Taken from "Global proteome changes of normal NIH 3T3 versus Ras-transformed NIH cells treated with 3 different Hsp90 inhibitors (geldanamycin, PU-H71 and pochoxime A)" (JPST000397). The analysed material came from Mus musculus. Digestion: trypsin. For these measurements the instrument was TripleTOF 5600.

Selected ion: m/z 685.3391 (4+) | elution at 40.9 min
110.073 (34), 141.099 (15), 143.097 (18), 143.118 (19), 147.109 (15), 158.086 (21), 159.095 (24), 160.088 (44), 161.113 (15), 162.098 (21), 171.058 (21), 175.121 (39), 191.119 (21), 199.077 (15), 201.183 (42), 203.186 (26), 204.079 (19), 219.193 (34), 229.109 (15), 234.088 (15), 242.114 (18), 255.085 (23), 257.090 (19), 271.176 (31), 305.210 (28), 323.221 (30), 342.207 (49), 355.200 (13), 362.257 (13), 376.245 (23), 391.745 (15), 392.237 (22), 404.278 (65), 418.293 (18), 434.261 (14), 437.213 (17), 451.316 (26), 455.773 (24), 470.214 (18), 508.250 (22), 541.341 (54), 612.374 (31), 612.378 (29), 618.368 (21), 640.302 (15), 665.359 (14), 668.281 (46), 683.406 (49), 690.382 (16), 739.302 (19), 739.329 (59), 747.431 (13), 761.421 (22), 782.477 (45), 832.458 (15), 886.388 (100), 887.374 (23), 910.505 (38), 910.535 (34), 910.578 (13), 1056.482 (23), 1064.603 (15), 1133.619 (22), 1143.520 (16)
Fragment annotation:
ion	m/z
imm H	110.07
y1	175.12
internal PGS	242.11
b2²⁺	271.18
whole tag	305.21
b4²⁺	342.21
b5²⁺	391.75
b1	404.28
y3	437.21
b6²⁺	455.77
y4	508.25
b2	541.34
b3	612.38
y5	668.28
b4	683.41
b11²⁺	690.38
y6	739.33
b5	782.48
y7	886.39
b6	910.54
y9	1056.48
b8	1064.60
b9-H2O	1133.62
y10	1143.52
Best candidate: [iTRAQ8plex]-VHAAVQPGSLDSESGIFAC[Carbamidomethyl]AFDR (99%)
PTMs: an iTRAQ 8-plex tag on the N-terminus and carbamidomethylation on C19; Chemical formula: C112[13C]7H184N33[15N]O38S; Precursor mass error: -6.0 ppm; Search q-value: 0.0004; Protein: Pleiotropic regulator 1 (Plrg1, Q922V4); Location: 449-471; Order taken from the database: P7-G8, S9-D11, S12-E13, G15-I16, F21-D22